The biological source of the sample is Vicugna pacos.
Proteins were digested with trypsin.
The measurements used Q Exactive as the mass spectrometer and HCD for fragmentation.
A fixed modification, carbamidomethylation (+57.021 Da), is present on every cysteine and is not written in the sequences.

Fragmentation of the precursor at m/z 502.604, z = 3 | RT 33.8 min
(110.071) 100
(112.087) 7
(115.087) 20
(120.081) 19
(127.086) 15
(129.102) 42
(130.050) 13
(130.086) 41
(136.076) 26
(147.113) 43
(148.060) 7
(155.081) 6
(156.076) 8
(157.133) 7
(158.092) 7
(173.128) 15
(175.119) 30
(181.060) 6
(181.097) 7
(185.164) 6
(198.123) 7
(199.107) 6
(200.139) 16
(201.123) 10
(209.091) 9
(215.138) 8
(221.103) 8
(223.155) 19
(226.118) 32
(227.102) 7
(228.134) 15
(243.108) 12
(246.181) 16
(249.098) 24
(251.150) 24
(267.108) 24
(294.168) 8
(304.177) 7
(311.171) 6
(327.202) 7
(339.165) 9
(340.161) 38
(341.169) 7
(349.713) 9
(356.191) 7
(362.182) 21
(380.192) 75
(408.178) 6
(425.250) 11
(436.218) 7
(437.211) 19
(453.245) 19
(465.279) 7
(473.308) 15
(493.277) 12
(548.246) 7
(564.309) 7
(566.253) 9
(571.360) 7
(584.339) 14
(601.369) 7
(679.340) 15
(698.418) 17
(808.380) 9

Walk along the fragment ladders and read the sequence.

Precursor neutral mass is 1504.790 Da (m/z 502.604, charge state 3+).

y series, reading in from the C-terminus, initial value water plus a proton (19.018):
y1 147.113: +128.095 = K
y2 246.181: +99.068 = V
y4 473.308: +227.127 = perhaps A + R, or L/I + N, or Q + V (order unknown)
y5 601.369: +128.061 = Q
y6 698.418: +97.049 = P
Last y -> MH+ (whole peptide): 807.38 = an unassigned stretch

Here is the b series, read from the N-terminus and starting from a proton (1.007):
b? 380.192: +379.185 = an unassigned stretch
b? 493.277: +113.085 = L/I
b? 564.309: +71.032 = A
b? 679.340: +115.031 = D
b? 808.380: +129.040 = E

Result: [gap 379.185]LADEPQ[gap 227.127]VK, incomplete where a mass is shown. L = Leu or Ile.

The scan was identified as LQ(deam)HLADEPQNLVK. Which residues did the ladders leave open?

LQ(deam)H weighs 379.186, for the gap of 379.185.
NL weighs 227.127, for the gap of 227.127.
Peptide mass: 1504.789 Da (calculated).

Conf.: secure, 98%
Interpreted peaks: 110.07 -> H immonium | 380.19 -> b3 | 147.11 -> y1 | 129.10 -> y1-H2O | 130.09 -> y1-NH3 | 340.16 -> PQN internal | 362.18 -> b3-H2O | 453.25 -> PQNL internal | 437.21 -> HLAD internal | 698.42 -> y6 | 246.18 -> y2 | 679.34 -> b6 | 473.31 -> y4 | 584.34 -> y5-NH3 | 493.28 -> b4 | 349.71 -> y6++ | 808.38 -> b7 | 215.14 -> a2 | 564.31 -> b5 | 327.20 -> NLV internal | 356.19 -> QNL internal | 465.28 -> a4 | 601.37 -> y5